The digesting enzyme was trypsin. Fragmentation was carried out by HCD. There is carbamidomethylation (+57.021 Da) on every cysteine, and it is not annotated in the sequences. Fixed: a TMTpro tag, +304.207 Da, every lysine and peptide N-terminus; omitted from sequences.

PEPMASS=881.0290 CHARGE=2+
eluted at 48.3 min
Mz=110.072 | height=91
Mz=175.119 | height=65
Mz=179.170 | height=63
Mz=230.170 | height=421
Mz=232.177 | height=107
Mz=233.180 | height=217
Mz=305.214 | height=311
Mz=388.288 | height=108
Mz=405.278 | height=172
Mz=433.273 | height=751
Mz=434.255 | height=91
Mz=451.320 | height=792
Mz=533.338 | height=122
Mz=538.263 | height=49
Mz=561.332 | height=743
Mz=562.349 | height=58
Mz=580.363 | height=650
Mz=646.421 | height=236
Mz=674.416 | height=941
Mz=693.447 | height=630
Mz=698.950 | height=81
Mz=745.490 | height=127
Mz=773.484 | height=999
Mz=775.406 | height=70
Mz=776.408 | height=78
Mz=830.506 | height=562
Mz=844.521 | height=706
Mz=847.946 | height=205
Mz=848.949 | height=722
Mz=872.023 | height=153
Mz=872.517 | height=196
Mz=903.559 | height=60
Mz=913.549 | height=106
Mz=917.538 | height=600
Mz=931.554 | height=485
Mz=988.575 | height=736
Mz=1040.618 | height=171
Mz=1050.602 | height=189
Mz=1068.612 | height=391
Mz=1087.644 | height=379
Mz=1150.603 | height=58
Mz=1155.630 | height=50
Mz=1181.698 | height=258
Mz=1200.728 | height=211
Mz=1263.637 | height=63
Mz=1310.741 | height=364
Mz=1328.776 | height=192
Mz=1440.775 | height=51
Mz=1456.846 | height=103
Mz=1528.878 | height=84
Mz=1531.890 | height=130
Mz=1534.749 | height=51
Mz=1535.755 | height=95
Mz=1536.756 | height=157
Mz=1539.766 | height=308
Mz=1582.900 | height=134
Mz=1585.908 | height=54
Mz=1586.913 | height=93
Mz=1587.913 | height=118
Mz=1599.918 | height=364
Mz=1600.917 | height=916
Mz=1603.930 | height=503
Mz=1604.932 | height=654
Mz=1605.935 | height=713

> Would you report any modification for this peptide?
No.

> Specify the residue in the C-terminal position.
K, that is, lysine.

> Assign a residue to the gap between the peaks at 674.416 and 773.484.
gap=99.068; residue=valine (V); residue mass=99.068

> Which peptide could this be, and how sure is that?
QQLVASHLEK
Assignment confidence: 99%

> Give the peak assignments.
451.320,y1
580.363,y2
693.447,y3
830.506,y4
917.538,y5
988.575,y6
1087.644,y7
1200.728,y8
1328.776,y9
433.273,b1
561.332,b2
674.416,b3
773.484,b4
844.521,b5
931.554,b6
1068.612,b7
1181.698,b8
1310.741,b9
562.349,y2-H2O
913.549,b6-H2O
1050.602,b7-H2O
405.278,a1
533.338,a2
646.421,a3
745.490,a4
903.559,a6
1040.618,a7
872.023,precursor-H2O 2+
872.517,precursor-NH3 2+
110.072,H immonium
305.214,intact tag

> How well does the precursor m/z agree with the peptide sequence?
Against the calculated m/z of 881.0294, the error is -0.4 ppm.